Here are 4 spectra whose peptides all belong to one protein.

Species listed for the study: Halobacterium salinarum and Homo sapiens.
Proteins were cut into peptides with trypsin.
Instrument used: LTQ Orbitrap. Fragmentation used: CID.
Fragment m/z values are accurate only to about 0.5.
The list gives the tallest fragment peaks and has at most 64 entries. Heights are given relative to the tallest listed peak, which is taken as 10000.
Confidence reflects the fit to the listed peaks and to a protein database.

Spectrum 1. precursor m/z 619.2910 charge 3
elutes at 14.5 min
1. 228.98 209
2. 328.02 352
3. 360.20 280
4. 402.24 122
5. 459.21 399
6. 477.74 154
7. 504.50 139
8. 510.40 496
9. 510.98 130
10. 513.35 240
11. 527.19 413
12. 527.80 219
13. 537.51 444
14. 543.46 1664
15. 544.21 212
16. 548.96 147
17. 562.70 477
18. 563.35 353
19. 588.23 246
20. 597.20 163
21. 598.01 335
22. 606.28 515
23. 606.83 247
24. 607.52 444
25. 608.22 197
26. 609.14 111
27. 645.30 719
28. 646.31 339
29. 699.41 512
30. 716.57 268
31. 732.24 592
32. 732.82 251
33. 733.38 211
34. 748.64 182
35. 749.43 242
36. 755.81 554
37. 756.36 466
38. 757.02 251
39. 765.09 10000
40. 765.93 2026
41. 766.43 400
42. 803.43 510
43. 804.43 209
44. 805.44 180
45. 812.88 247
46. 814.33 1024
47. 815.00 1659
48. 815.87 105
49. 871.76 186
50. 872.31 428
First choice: IDVPSEHM[Oxidation]GAASGEVQGR (probable, 95%)
What each peak is: 360.20 (y3 +QGR), 459.21 (y4 +V), 588.23 (y5 +E), 645.30 (y6 +G), 732.24 (y7 +S), 803.43 (y8 +A), 765.09 (y15^2), 814.33 (y16^2 +V), 543.46 (y16^3), 228.98 (b2 +ID), 328.02 (b3 +V), 527.19 (b10^2), 562.70 (b11^2 +A), 606.28 (b12^2 +S), 699.41 (b14^2 +GE), 812.88 (b16^2 +VQ), 646.31 (y6 M+1), 804.43 (y8 M+1)

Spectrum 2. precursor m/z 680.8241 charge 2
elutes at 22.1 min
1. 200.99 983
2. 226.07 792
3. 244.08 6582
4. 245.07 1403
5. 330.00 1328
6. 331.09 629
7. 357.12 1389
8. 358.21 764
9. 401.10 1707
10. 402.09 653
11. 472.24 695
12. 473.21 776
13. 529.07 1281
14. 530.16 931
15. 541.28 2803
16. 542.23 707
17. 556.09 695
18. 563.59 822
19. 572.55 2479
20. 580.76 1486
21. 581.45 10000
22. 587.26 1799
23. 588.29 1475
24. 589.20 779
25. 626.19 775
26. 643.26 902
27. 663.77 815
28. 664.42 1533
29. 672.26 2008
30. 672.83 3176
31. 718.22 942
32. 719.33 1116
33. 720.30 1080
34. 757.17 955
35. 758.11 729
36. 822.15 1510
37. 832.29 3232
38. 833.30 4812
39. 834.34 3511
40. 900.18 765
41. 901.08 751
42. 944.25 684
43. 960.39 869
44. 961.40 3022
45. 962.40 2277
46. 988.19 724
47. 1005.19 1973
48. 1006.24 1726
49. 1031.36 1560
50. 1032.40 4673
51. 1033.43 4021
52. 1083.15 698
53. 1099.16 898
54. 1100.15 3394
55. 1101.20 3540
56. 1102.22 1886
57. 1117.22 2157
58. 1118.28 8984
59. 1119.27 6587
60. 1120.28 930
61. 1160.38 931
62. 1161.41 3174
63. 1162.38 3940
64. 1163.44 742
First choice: SIEAQNMDDLPK (confident, 99%)
What each peak is: 244.08 (y2 +PK), 357.12 (y3 +L), 472.24 (y4 +D), 587.26 (y5 +D), 718.22 (y6 +M), 832.29 (y7 +N), 960.39 (y8 +Q), 1031.36 (y9 +A), 1160.38 (y10 +E), 580.76 (y10^2), 200.99 (b2 +SI), 330.00 (b3 +E), 401.10 (b4 +A), 529.07 (b5 +Q), 643.26 (b6 +N), 226.07 (y2-H2O), 626.19 (b6-NH3), 757.17 (b7-NH3), 402.09 (b4 M+1)

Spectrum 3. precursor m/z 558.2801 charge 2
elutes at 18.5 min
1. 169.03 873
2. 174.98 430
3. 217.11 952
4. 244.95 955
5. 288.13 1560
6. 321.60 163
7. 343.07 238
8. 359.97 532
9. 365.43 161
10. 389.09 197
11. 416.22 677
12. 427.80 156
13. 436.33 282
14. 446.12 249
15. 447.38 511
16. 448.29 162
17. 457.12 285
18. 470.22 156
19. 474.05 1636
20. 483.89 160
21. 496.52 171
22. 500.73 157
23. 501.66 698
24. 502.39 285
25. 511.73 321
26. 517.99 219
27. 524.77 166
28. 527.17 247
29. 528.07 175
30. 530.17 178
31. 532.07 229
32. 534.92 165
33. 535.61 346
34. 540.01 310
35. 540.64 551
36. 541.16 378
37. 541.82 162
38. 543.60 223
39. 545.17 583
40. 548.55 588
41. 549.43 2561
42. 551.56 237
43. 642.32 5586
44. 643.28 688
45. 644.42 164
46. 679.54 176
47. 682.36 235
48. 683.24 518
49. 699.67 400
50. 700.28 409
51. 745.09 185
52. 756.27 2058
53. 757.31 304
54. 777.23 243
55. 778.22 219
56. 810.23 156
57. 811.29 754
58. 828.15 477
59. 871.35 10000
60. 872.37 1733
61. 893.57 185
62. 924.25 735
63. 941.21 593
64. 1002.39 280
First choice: LMDNPEQIR (confident, 99%)
What each peak is: 174.98 (y1 +R), 288.13 (y2 +I), 416.22 (y3 +Q), 545.17 (y4 +E), 642.32 (y5 +P), 756.27 (y6 +N), 871.35 (y7 +D), 436.33 (y7^2), 1002.39 (y8 +M), 501.66 (y8^2), 244.95 (b2 +LM), 359.97 (b3 +D), 474.05 (b4 +N), 700.28 (b6 +PE), 828.15 (b7 +Q), 941.21 (b8 +I), 527.17 (y4-H2O), 457.12 (b4-NH3), 683.24 (b6-NH3), 811.29 (b7-NH3), 924.25 (b8-NH3), 217.11 (a2), 446.12 (a4), 549.43 (p-H2O^2), 643.28 (y5 M+1), 757.31 (y6 M+1), 872.37 (y7 M+1)

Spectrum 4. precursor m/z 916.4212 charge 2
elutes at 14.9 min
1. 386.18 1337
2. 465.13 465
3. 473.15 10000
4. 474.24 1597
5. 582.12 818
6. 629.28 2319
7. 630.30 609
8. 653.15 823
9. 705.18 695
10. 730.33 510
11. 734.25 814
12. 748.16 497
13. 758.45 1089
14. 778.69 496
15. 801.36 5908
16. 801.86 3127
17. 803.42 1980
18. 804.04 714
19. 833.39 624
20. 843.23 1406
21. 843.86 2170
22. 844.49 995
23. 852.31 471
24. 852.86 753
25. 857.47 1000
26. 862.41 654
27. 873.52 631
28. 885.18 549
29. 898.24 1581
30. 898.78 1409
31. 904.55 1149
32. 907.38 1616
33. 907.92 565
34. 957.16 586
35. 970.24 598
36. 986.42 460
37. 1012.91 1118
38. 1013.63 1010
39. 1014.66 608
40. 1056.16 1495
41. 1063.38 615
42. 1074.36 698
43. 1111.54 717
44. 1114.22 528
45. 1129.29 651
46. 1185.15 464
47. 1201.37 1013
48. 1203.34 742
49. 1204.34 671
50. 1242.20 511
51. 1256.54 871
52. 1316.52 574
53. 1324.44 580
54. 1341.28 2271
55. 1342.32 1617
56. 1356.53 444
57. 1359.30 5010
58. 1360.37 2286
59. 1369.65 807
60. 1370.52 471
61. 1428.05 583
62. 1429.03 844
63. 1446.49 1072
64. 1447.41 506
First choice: ETPTSDSQEVEGVSPNR (confident, 99%)
What each peak is: 386.18 (y3 +PNR), 473.15 (y4 +S), 629.28 (y6 +GV), 758.45 (y7 +E), 857.47 (y8 +V), 986.42 (y9 +E), 1201.37 (y11 +SQ), 1316.52 (y12 +D), 801.36 (y15^2 +PTS), 1074.36 (b10), 1203.34 (b11 +E), 1359.30 (b13 +GV), 1446.49 (b14 +S), 957.16 (b9-H2O), 907.38 (p-H2O^2), 474.24 (y4 M+1), 630.30 (y6 M+1), 1204.34 (b11 M+1), 1360.37 (b13 M+1), 1447.41 (b14 M+1)

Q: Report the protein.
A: Elongation factor 2 (fusA, Q9HM85, Halobacterium salinarum).

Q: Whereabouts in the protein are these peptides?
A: LMDNPEQIR (14-22), SIEAQNMDDLPK (395-406), ETPTSDSQEVEGVSPNR (468-484), IDVPSEHMGAASGEVQGR (630-647).

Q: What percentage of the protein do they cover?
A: Coverage 8% (56/728 residues).